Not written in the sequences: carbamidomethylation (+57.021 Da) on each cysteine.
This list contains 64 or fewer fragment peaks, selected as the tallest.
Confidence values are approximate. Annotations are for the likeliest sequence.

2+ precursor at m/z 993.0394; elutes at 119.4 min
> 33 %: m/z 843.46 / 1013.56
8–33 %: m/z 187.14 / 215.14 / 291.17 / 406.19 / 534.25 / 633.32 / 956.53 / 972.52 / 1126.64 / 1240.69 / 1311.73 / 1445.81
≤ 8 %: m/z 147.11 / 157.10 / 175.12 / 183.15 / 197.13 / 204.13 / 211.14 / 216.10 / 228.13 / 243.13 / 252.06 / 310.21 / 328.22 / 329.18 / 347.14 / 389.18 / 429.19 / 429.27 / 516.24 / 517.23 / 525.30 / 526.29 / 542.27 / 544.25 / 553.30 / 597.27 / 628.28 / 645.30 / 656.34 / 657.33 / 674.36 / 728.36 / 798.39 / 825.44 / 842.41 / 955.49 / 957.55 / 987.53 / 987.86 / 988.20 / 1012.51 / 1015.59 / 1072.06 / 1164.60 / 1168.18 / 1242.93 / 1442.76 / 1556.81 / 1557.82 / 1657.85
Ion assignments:
mz,ion
147.11,y1
204.13,y2
291.17,y3
406.19,y4
534.25,y5
633.32,y6
843.46,y8
956.53,y9
1013.56,y10
1126.64,y11
1240.69,y12
1311.73,y13
1442.76,y14
1556.81,y15
1657.85,y16
215.14,b2
328.22,b3
429.27,b4
674.36,b6
972.52,b9
516.24,y5-H2O
517.23,y5-NH3
825.44,y8-H2O
197.13,b2-H2O
310.21,b3-H2O
525.30,b5-H2O
526.29,b5-NH3
656.34,b6-H2O
657.33,b6-NH3
728.36,b7-NH3
842.41,b8-NH3
955.49,b9-NH3
1012.51,b10-NH3
187.14,a2
183.15,IP-CO internal
211.14,IP internal
216.10,TN internal
228.13,NL internal
329.18,ITN internal
347.14,TNM internal
553.30,PIVQD internal
1557.82,y15 isotope
Candidates:
1. TIITNMANLGIPIVQDSGK (firm)
Elemental formula: C86H149N23O28S; Mass error: -1.0 ppm; Bonds covered: 16 of 18; Order not fixed by the main ion series: T1-I2, P12-I13

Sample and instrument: The sample material stems from Nematostella vectensis. Digestion enzyme: trypsin. Acquired on Q Exactive with HCD.